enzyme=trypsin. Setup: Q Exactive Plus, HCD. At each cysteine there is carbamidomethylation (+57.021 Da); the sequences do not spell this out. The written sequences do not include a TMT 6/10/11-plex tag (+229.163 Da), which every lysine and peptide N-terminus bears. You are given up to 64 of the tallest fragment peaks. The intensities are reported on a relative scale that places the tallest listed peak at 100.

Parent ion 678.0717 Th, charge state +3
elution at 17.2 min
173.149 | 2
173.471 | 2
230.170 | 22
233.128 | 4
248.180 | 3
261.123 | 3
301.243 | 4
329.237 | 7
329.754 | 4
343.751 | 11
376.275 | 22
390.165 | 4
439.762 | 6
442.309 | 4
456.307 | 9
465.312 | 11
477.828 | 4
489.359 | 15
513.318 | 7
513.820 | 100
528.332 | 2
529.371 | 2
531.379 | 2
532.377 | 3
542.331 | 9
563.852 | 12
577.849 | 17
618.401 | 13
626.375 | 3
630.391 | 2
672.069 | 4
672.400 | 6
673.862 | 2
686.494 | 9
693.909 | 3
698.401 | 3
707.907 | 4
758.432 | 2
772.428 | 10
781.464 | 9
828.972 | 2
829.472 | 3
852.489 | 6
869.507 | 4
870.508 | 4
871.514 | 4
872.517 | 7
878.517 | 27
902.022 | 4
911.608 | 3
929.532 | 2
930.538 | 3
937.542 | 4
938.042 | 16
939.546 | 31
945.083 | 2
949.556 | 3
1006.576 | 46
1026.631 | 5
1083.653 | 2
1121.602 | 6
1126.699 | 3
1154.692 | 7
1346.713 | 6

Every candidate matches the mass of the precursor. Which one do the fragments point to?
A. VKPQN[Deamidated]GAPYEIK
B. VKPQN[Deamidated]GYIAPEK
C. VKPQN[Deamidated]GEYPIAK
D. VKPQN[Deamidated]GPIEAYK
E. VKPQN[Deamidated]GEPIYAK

A

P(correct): 99%
Assignments: 230.17 is whole tag, 233.13 is internal PY-CO, 261.12 is internal PY, 301.24 is a1, 329.24 is b1, 343.75 is b2++, 376.28 is y1, 390.17 is internal PYE, 439.76 is y5++, 456.31 is b4++, 489.36 is y2, 513.82 is b5++, 542.33 is b6++, 577.85 is b7++, 618.40 is y3, 626.38 is b8++, 672.07 is precursor-H2O+++, 672.40 is precursor-NH3+++, 673.86 is y10++, 686.49 is b2, 698.40 is internal KPQN[Deamidated], 707.91 is b9++, 772.43 is b10++, 781.46 is y4, 828.97 is b11++, 829.47 is b11++ M+1, 852.49 is y11++, 878.52 is y5, 911.61 is b4, 949.56 is y6, 1006.58 is y7, 1026.63 is b5, 1083.65 is b6, 1121.60 is y8, 1126.70 is a7, 1154.69 is b7, 1346.71 is y10